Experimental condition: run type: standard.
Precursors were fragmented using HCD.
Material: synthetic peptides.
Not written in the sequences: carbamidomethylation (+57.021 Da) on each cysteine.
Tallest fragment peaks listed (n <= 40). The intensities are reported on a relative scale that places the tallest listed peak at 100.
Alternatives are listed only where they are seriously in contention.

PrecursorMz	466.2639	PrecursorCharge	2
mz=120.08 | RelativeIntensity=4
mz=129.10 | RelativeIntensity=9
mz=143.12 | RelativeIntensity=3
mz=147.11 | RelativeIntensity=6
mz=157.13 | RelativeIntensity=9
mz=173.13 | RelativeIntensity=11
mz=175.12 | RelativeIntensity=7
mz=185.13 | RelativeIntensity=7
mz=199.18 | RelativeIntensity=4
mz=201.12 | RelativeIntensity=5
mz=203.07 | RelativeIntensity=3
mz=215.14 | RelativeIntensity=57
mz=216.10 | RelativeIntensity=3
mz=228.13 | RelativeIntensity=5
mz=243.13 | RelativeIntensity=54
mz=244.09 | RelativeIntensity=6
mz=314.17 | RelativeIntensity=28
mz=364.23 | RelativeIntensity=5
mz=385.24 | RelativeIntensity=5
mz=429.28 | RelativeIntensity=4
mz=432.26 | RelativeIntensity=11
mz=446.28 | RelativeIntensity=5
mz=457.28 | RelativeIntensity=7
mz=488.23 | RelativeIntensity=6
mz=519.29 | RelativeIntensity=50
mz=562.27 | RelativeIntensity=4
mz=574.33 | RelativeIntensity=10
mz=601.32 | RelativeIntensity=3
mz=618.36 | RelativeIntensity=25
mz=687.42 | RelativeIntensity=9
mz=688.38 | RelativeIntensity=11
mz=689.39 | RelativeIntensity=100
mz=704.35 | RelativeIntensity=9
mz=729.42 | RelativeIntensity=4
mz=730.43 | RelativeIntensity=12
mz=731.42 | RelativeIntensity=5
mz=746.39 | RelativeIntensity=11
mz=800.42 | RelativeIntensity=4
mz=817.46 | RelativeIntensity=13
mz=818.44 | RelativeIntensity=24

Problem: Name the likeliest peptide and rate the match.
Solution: LEAVSGLSR
Posterior probability: 99%
Other possibilities: none found

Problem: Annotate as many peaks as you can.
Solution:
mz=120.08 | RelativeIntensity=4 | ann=unknown
mz=129.10 | RelativeIntensity=9 | ann=unknown
mz=143.12 | RelativeIntensity=3 | ann=unknown
mz=147.11 | RelativeIntensity=6 | ann=unknown
mz=157.13 | RelativeIntensity=9 | ann=unknown
mz=173.13 | RelativeIntensity=11 | ann=internal LS-CO
mz=175.12 | RelativeIntensity=7 | ann=y1
mz=185.13 | RelativeIntensity=7 | ann=unknown
mz=199.18 | RelativeIntensity=4 | ann=unknown
mz=201.12 | RelativeIntensity=5 | ann=internal LS
mz=203.07 | RelativeIntensity=3 | ann=unknown
mz=215.14 | RelativeIntensity=57 | ann=a2
mz=216.10 | RelativeIntensity=3 | ann=unknown
mz=228.13 | RelativeIntensity=5 | ann=unknown
mz=243.13 | RelativeIntensity=54 | ann=b2
mz=244.09 | RelativeIntensity=6 | ann=unknown
mz=314.17 | RelativeIntensity=28 | ann=b3
mz=364.23 | RelativeIntensity=5 | ann=unknown
mz=385.24 | RelativeIntensity=5 | ann=unknown
mz=429.28 | RelativeIntensity=4 | ann=unknown
mz=432.26 | RelativeIntensity=11 | ann=y4
mz=446.28 | RelativeIntensity=5 | ann=unknown
mz=457.28 | RelativeIntensity=7 | ann=unknown
mz=488.23 | RelativeIntensity=6 | ann=unknown
mz=519.29 | RelativeIntensity=50 | ann=y5
mz=562.27 | RelativeIntensity=4 | ann=unknown
mz=574.33 | RelativeIntensity=10 | ann=unknown
mz=601.32 | RelativeIntensity=3 | ann=unknown
mz=618.36 | RelativeIntensity=25 | ann=y6
mz=687.42 | RelativeIntensity=9 | ann=unknown
mz=688.38 | RelativeIntensity=11 | ann=unknown
mz=689.39 | RelativeIntensity=100 | ann=y7
mz=704.35 | RelativeIntensity=9 | ann=unknown
mz=729.42 | RelativeIntensity=4 | ann=unknown
mz=730.43 | RelativeIntensity=12 | ann=unknown
mz=731.42 | RelativeIntensity=5 | ann=unknown
mz=746.39 | RelativeIntensity=11 | ann=unknown
mz=800.42 | RelativeIntensity=4 | ann=y8-H2O
mz=817.46 | RelativeIntensity=13 | ann=unknown
mz=818.44 | RelativeIntensity=24 | ann=y8

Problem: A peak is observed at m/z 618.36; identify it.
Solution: The ion observed at m/z 618.36 is y6. It represents the last 6 residues (VSGLSR), charge 1+.

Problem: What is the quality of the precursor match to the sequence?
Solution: From the calculated m/z, 466.2640, an error of -0.2 ppm follows.

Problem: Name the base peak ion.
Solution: m/z 689.39 is assigned as y7, that is, the last 7 residues (AVSGLSR), charge 1+.

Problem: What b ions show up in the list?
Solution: b2 and b3.